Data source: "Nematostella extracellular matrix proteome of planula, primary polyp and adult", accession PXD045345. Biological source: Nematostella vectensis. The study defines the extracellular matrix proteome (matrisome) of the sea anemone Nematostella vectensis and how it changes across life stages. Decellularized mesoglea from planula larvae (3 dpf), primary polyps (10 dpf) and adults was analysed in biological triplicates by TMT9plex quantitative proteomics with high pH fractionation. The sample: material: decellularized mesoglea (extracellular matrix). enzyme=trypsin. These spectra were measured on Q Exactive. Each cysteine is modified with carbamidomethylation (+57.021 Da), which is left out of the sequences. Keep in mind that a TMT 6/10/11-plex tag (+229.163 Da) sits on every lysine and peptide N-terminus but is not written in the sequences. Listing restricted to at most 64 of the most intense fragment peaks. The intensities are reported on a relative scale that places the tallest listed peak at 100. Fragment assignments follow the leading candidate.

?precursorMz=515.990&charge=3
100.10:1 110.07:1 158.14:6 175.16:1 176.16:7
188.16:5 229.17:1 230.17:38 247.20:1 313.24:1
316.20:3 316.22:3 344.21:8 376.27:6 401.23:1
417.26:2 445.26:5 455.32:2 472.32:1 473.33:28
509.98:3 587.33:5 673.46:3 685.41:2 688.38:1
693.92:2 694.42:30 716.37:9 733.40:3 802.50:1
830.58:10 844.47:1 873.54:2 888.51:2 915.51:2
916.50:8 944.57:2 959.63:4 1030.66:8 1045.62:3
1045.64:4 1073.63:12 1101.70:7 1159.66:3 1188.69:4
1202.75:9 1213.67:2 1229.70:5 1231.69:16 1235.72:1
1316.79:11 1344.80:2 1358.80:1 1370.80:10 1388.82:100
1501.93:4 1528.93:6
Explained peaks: 230.17 cleaved tag | 316.22 a1 | 344.21 b1 | 376.27 y1 | 417.26 a2 | 445.26 b2 | 455.32 y2-H2O | 473.33 y2 | 509.98 precursor-H2O+++ | 587.33 b4 | 688.38 a5 | 716.37 b5 | 830.58 y3 | 959.63 y4 | 1030.66 y5 | 1045.64 a6 | 1073.63 b6 | 1101.70 y6 | 1202.75 y7
Proposed peptide: NTAAEKPK
Reliability: secure, 99%
Other contenders: nothing close
Mods: only the fixed ones; Matched intensity: 39%; Bond coverage: 7 of 7; Source protein: 26S proteasome non-ATPase regulatory subunit 1 (NEMVEDRAFT_v1g193603, A7SUA4); Order not shown by the fragments: none